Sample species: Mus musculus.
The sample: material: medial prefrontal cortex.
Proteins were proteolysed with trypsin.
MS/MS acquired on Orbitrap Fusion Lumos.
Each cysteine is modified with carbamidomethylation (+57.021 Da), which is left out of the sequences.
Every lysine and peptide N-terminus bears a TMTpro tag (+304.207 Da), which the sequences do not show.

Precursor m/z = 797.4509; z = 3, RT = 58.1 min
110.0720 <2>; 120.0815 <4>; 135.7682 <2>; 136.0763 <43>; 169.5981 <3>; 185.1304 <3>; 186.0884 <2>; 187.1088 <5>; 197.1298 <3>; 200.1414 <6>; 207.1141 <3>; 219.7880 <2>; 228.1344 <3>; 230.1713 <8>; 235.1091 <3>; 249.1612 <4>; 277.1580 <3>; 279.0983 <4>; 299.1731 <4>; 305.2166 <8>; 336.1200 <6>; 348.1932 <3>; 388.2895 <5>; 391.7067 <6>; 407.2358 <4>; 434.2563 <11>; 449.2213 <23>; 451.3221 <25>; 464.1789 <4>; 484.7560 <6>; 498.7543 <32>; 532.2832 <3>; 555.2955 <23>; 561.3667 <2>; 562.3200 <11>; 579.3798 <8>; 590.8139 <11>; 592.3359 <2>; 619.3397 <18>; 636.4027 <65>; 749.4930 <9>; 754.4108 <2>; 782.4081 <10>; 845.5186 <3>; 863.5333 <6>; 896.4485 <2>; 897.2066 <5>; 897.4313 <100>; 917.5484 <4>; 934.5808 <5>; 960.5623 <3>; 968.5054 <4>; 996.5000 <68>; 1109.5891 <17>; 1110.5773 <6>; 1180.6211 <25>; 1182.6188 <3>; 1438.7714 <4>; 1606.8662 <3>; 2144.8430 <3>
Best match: EQGYDVIAYLANIGQK 0.99
PTMs: only the fixed ones | Monoisotopic mass: 2389.3139 Da | Matched intensity: 74% | Bonds covered: 14 of 15 | Species: Mus musculus | Neutral mass: 2389.331 Da | Order not shown by the fragments: Y9-L10
Identified fragments:
imm Y: 136.0763
internal IA: 185.1304
internal QG: 186.0884
internal NI-CO: 200.1414
internal AY-CO: 207.1141
internal NI: 228.1344
internal AY: 235.1091
internal YL-CO: 249.1612
internal YL: 277.1580
internal YD: 279.0983
internal LAN: 299.1731
intact tag: 305.2166
internal GYD: 336.1200
internal IAY: 348.1932
b1: 434.2563
y1: 451.3221
internal QGYD: 464.1789
y2-H2O: 561.3667
b2: 562.3200
y2: 579.3798
b3: 619.3397
y3: 636.4027
y4: 749.4930
a4: 754.4108
b4: 782.4081
y5: 863.5333
b5: 897.4313
y6-NH3: 917.5484
y6: 934.5808
a6: 968.5054
b6: 996.5000
b7: 1109.5891
b8: 1180.6211
b10-H2O: 1438.7714